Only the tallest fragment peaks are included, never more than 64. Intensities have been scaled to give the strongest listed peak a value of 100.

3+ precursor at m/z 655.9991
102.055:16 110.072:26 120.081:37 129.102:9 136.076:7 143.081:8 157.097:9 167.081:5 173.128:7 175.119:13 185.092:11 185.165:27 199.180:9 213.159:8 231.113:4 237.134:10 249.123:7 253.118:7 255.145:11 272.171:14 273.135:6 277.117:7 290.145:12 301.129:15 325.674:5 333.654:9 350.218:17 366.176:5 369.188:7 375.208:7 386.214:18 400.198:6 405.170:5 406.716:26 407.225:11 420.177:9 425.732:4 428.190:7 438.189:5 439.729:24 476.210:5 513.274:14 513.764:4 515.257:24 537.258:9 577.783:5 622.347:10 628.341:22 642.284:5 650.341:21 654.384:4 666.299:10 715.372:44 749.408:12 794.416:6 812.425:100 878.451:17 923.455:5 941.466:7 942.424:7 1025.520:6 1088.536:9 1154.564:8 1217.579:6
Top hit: IVHYHVEFEPSIENPR, probability 99%
Modifications: none
Theoretical neutral mass: 1964.9745 Da
Precursor mass error: +0.5 ppm
Matched intensity: 81%
Backbone bonds with an ion: 13 of 15
Protein's organism: Drosophila melanogaster
Observed mass: 1964.975 Da
Fragment ions:
175.119 y1
272.171 y2
386.214 y3
515.257 y4
628.341 y5
715.372 y6
812.425 y7
406.716 y7(2+)
941.466 y8
1088.536 y9
1217.579 y10
213.159 b2
350.218 b3
650.341 b5
325.674 b5(2+)
749.408 b6
375.208 b6(2+)
878.451 b7
439.729 b7(2+)
1025.520 b8
1154.564 b9
577.783 b9(2+)
255.145 y2-NH3
369.188 y3-NH3
794.416 y7-H2O
923.455 y8-H2O
185.165 a2
622.347 a5
157.097 internal PS-CO
167.081 internal PS-H2O
185.092 internal PS
237.134 internal VH
249.123 internal EF-CO
273.135 internal HY-CO
277.117 internal EF
301.129 internal HY
366.176 internal HVE
400.198 internal VHY
438.189 internal HYH
537.258 internal VHYH
102.055 immonium E
110.072 immonium H
120.081 immonium F
136.076 immonium Y

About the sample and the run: The sample analysed here came from Drosophila melanogaster. Peptides were generated by digestion with trypsin. MS instrument: Q Exactive | fragmentation: HCD.